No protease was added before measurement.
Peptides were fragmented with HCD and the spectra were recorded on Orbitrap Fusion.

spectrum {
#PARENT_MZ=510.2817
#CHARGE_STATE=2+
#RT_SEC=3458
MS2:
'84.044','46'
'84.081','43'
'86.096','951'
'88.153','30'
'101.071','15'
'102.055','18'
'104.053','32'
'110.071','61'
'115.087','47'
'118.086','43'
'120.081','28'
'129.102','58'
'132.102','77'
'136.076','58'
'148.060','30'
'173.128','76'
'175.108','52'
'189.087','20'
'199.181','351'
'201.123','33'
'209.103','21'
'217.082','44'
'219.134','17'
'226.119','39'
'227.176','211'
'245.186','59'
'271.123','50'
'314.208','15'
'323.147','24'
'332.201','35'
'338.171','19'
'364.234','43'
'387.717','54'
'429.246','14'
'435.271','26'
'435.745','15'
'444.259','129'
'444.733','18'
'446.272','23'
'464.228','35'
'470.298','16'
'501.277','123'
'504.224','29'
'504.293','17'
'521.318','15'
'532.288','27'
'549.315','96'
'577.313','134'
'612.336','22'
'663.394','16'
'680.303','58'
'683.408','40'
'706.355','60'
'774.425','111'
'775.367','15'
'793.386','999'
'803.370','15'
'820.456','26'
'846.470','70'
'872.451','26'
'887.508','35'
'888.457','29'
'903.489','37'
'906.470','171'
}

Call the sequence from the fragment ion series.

Precursor at m/z 510.2817 and 2+, hence neutral mass 1018.549 Da.

y ladder, starting at 19.018 for water plus a proton, read from the C-terminus:
y1 132.102: +113.084 = L/I
y2 219.134: +87.032 = S
y4 446.272: +227.138 = possibly A + R, or L/I + N, or Q + V (order not shown)
y5 577.313: +131.041 = M
y6 706.355: +129.042 = E
y7 793.386: +87.031 = S
y8 906.470: +113.084 = L/I
Last y ion to MH+: 113.09 = L/I

For the b series, read from the N-terminus and start from a proton (1.007):
b2 227.176: +226.169 = tentatively L/I + L/I
b3 314.208: +87.032 = S
b 888.457: +574.249 = a gap of unknown composition
End of the b ladder to MH+ - H2O: 113.09 = L/I

From these steps alone: LLSEM(227.138 Da)SL. I and L are not distinguished.

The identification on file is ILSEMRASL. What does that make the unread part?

227.138: RA, 227.138 by calculation
The peptide's calculated mass is 1018.548 Da.

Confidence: near certain
Peak annotations: 132.102 is y(1); 219.134 is y(2); 446.272 is y(4); 577.313 is y(5); 706.355 is y(6); 793.386 is y(7); 906.470 is y(8); 227.176 is b(2); 314.208 is b(3); 888.457 is b(8); 444.733 is b(8)²⁺; 201.123 is y(2)-H2O; 429.246 is y(4)-NH3; 199.181 is a(2); 501.277 is precursor-H2O²⁺; 189.087 is SE-CO internal; 217.082 is SE internal; 504.224 is SEMR internal; 84.044 is E-H2O immonium; 86.096 is L/I immonium; 102.055 is E immonium; 104.053 is M immonium